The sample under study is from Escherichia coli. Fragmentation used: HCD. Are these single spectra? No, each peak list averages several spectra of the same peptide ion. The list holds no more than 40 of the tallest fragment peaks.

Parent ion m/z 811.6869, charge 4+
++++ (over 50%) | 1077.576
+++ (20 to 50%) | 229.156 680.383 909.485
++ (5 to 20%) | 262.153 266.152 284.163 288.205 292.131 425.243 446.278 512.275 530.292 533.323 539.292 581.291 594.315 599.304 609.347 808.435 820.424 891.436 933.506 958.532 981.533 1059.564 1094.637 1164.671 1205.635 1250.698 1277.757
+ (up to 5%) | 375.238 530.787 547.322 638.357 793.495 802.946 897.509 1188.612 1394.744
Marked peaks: y2 262.153; PVS-H2O internal 266.152; PVS internal 284.163; YQ internal 292.131; y3 375.238; PVLD internal 425.243; y4 446.278; PVSLD internal 512.275; y10-H2O 2+ 530.292; y10-H2O 2+ M+1 530.787; y10 2+ 539.292; y11-H2O 2+ 594.315; PVSLDS internal 599.304; b8 793.495; y7 808.435; y8 909.485; y10-H2O 1059.564; y10 1077.576; b12 1164.671; y11-NH3 1188.612; y11 1205.635; b13 1277.757
Peptide call: IAPVLDALKADGIPVSLDSYQPATQAYALSR
How sure: probable
Modified residues: none; Intensity explained: 64%